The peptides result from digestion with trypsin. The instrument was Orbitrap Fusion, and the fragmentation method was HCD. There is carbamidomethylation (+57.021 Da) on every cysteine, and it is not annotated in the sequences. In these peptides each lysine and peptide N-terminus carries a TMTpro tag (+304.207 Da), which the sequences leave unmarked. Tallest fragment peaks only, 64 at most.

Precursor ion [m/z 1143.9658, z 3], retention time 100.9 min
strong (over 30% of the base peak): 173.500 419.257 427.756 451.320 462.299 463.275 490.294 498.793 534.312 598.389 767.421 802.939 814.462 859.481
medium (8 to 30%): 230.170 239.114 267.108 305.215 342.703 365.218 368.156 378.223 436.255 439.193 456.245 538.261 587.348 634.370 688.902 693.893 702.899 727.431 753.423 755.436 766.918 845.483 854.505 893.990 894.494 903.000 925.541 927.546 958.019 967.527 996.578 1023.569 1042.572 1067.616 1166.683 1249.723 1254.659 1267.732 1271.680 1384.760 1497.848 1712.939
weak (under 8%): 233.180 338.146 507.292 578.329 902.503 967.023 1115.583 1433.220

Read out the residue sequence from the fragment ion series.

Precursor m/z = 1143.9658, charge = 3+, neutral mass = 3428.876 Da.

y series, C-terminal residue first, counted from water plus a proton (19.018):
y1 451.320: +432.302 = K(+304.21)
y2 598.389: +147.069 = F
y3 727.431: +129.042 = E
y4 814.462: +87.031 = S
y5 927.546: +113.084 = L/I
y6 1042.572: +115.026 = D
y8 1271.680: +229.108 = maybe Q + T; order not shown
y9 1384.760: +113.080 = L/I
y10 1497.848: +113.088 = L/I
y12 1712.939: +215.091 = maybe N + T, or Q + S; order not shown
From the last y ion up to MH+: 1716.94 = residues left unassigned

For the b series, read from the N-terminus and start from a proton (1.007):
b1 419.257: +418.250 = N with the terminal +304.21
b2 490.294: +71.037 = A
b3 587.348: +97.054 = P
b5 755.436: +168.088 = maybe A + P; order not shown
b6 854.505: +99.069 = V
b7 925.541: +71.036 = A
b8 996.578: +71.037 = A
b9 1067.616: +71.038 = A
b10 1166.683: +99.067 = V
b11 1267.732: +101.049 = T

Across the two ladders, b 1267.732 to the complement of y 1712.939: 450.22 = residues left unassigned

Result: NAP<168.088>VAAAVT<450.22><215.091>LL<229.108>DLSEFK, incomplete where a mass is shown. L = Leu or Ile.

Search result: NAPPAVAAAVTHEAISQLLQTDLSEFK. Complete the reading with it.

PA accounts for the 168.088 gap (calc. 168.090).
HEAI accounts for the 450.22 gap (calc. 450.223).
SQ accounts for the 215.091 gap (calc. 215.091).
QT accounts for the 229.108 gap (calc. 229.106).
Calculated mass 3428.880 Da; observed 3428.876 Da.

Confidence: high
Peak labels: 490.294 -> b2 | 802.939 -> b14++ | 767.421 -> b13++ | 419.257 -> b1 | 451.320 -> y1 | 598.389 -> y2 | 859.481 -> b15++ | 814.462 -> y4 | 462.299 -> a2 | 755.436 -> b5 | 854.505 -> b6 | 727.431 -> y3 | 927.546 -> y5 | 1166.683 -> b10 | 925.541 -> b7 | 958.019 -> b17-H2O++ | 1384.760 -> y9 | 894.494 -> b16-H2O++ iso1 | 693.893 -> b12-H2O++ | 996.578 -> b8 | 305.215 -> whole tag | 1042.572 -> y6 | 1267.732 -> b11 | 239.114 -> int. TH | 1067.616 -> b9 | 893.990 -> b16-H2O++ | 1023.569 -> b18++ | 1271.680 -> y8 | 903.000 -> b16++ | 587.348 -> b3 | 702.899 -> b12++ | 368.156 -> int. THE | 267.108 -> int. HE | 436.255 -> int. PPAVA | 439.193 -> int. THEA | 1249.723 -> b11-H2O | 365.218 -> int. PPAV | 1712.939 -> y12 | 1497.848 -> y10 | 1254.659 -> y8-NH3 | 967.023 -> b17++ | 338.146 -> int. HEA | 507.292 -> int. PPAVAA